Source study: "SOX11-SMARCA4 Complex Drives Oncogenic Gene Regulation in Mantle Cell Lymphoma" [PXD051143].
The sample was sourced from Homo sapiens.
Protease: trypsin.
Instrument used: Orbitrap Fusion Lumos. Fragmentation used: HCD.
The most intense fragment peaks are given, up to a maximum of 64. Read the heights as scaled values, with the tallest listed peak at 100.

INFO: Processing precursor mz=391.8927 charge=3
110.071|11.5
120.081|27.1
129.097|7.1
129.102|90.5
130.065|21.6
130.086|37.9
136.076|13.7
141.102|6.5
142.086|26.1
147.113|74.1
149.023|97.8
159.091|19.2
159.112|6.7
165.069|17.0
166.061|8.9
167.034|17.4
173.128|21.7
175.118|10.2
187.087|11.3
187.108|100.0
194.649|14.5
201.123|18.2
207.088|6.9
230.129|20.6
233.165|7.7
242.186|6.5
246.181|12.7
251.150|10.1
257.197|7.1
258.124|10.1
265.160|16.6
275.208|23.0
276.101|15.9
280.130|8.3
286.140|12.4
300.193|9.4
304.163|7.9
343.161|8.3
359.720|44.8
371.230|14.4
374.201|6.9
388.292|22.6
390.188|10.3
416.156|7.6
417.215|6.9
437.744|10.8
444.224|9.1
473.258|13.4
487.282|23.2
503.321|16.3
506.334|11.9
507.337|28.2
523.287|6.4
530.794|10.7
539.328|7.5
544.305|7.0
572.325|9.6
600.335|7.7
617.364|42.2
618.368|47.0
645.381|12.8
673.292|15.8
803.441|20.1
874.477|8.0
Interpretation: LK(+58.01)AWNDIKK 75%; another sequence or form 25%
Measured neutral mass: 1172.656 Da
Peaks accounted for: 147.11 [y(1)] | 275.21 [y(2)] | 388.29 [y(3)] | 194.65 [y(3)++] | 503.32 [y(4)] | 617.36 [y(5)] | 803.44 [y(6)] | 874.48 [y(7)] | 437.74 [y(7)++] | 530.79 [y(8)++] | 300.19 [b(2)] | 371.23 [b(3)] | 129.10 [y(1)-H2O] | 130.09 [y(1)-NH3] | 257.20 [y(2)-H2O] | 600.34 [y(5)-NH3] | 142.09 [b(2)-NH3++] | 343.16 [NDI internal] | 416.16 [WND internal] | 444.22 [K(+58.01)AW internal] | 159.09 [immonium W]